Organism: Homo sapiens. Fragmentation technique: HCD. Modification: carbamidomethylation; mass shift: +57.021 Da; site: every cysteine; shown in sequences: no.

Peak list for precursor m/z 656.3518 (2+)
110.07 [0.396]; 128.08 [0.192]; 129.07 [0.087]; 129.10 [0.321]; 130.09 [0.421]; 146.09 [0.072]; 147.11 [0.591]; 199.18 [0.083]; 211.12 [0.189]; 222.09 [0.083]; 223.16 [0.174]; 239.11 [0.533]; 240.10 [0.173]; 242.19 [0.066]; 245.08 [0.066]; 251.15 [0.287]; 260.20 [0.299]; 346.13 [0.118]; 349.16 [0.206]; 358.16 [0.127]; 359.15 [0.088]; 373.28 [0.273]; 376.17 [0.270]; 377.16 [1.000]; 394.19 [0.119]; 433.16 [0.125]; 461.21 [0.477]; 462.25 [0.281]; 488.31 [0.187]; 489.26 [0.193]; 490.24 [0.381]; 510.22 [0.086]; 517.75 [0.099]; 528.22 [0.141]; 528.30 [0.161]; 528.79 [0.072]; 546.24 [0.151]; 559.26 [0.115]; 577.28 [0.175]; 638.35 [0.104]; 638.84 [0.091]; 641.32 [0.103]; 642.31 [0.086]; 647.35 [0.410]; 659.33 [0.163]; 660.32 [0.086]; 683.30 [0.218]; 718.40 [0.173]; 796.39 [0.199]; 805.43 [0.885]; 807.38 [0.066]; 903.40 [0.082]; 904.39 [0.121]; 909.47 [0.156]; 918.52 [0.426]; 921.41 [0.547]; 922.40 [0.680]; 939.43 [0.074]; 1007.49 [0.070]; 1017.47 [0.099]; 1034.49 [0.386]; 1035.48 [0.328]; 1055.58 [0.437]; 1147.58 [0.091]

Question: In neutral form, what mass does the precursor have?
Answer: Neutral mass: 1310.689 Da; formula: (m/z − 1.00728) × 2.

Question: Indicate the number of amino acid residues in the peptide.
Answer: 11 amino acid residues.

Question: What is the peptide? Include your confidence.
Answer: QQHLSTEDLIK
ID confidence: almost certain, 99%

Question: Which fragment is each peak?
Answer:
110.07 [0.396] H immonium; 128.08 [0.192] ?; 129.07 [0.087] ?; 129.10 [0.321] y1-H2O; 130.09 [0.421] y1-NH3; 146.09 [0.072] ?; 147.11 [0.591] y1; 199.18 [0.083] ?; 211.12 [0.189] ?; 222.09 [0.083] ?; 223.16 [0.174] int(HL-CO); 239.11 [0.533] b2-H2O; 240.10 [0.173] b2-NH3; 242.19 [0.066] y2-H2O; 245.08 [0.066] int(ED); 251.15 [0.287] int(HL); 260.20 [0.299] y2; 346.13 [0.118] int(TED); 349.16 [0.206] ?; 358.16 [0.127] int(EDL); 359.15 [0.088] ?; 373.28 [0.273] y3; 376.17 [0.270] b3-H2O; 377.16 [1.000] b3-NH3; 394.19 [0.119] b3; 433.16 [0.125] int(STED); 461.21 [0.477] b8-H2O(2+); 462.25 [0.281] ?; 488.31 [0.187] y4; 489.26 [0.193] b4-H2O; 490.24 [0.381] b4-NH3; 510.22 [0.086] ?; 517.75 [0.099] b9-H2O(2+); 528.22 [0.141] ?; 528.30 [0.161] ?; 528.79 [0.072] ?; 546.24 [0.151] ?; 559.26 [0.115] ?; 577.28 [0.175] b5-NH3; 638.35 [0.104] ?; 638.84 [0.091] ?; 641.32 [0.103] ?; 642.31 [0.086] ?; 647.35 [0.410] p-H2O(2+); 659.33 [0.163] ?; 660.32 [0.086] ?; 683.30 [0.218] ?; 718.40 [0.173] y6; 796.39 [0.199] ?; 805.43 [0.885] y7; 807.38 [0.066] ?; 903.40 [0.082] ?; 904.39 [0.121] ?; 909.47 [0.156] ?; 918.52 [0.426] y8; 921.41 [0.547] b8-H2O; 922.40 [0.680] b8-NH3; 939.43 [0.074] b8; 1007.49 [0.070] ?; 1017.47 [0.099] ?; 1034.49 [0.386] b9-H2O; 1035.48 [0.328] b9-NH3; 1055.58 [0.437] y9; 1147.58 [0.091] b10-H2O